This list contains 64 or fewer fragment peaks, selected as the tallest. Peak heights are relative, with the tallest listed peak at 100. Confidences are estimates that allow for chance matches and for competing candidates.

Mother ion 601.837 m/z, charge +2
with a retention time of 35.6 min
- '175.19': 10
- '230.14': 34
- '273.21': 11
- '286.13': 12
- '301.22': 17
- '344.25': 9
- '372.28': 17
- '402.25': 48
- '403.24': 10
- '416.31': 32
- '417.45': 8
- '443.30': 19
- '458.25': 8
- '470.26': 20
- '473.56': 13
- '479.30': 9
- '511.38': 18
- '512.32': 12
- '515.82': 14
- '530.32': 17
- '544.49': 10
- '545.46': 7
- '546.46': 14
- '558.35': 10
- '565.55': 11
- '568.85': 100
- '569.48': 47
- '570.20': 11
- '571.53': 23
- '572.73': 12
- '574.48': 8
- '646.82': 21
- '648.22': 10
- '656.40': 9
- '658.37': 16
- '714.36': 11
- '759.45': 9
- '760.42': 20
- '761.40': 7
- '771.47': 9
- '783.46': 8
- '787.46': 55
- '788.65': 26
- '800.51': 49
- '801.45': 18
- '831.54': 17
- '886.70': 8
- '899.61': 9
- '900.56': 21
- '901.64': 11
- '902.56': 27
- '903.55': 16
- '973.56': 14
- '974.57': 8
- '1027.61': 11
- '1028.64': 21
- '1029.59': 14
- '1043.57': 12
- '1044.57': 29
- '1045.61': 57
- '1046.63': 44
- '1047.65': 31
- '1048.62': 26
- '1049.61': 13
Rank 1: [+229.1629]-AAASQELQR
Certainty: 99%
Modified residues: a TMT 6/10/11-plex tag on the N-terminus | Chemical formula: C47[13C]4H88N15[15N]O17 | Matched intensity: 33% | Cleavages seen: 8 of 8 | Source protein: C2CD3 N-terminal C2 domain-containing protein (PCAL00307_LOCUS16662, A0A7S4A248) | Position in protein: 1488-1496
Ion assignments:
175.19 → y1
273.21 → a1
301.22 → b1
344.25 → a2
372.28 → b2
416.31 → y3
417.45 → y3 iso1
443.30 → b3
530.32 → b4
656.40 → y5-NH3
658.37 → b5
759.45 → a6
760.42 → y6
761.40 → y6 iso1
787.46 → b6
788.65 → b6 iso1
831.54 → y7
900.56 → b7
901.64 → b7 iso1
902.56 → y8
903.55 → y8 iso1
1028.64 → b8
1029.59 → b8 iso1

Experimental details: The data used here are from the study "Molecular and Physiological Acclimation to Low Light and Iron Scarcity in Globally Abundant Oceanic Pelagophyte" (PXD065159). Sampled organism(s): Pelagomonas calceolata. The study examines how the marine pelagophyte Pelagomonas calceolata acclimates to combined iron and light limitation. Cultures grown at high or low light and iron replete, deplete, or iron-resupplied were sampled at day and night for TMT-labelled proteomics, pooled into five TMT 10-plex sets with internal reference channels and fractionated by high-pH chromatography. Sample details: strain: CCMP1756; material: cells; medium: Aquil synthetic seawater; mixed conditions: iron replete, deplete and resupply at high and low light, day and night, plus pooled reference; fraction: 10. Digestion of the proteins employed trypsin. Setup: LTQ Orbitrap Velos, CID. Expect fragment mass errors of up to 0.5 m/z.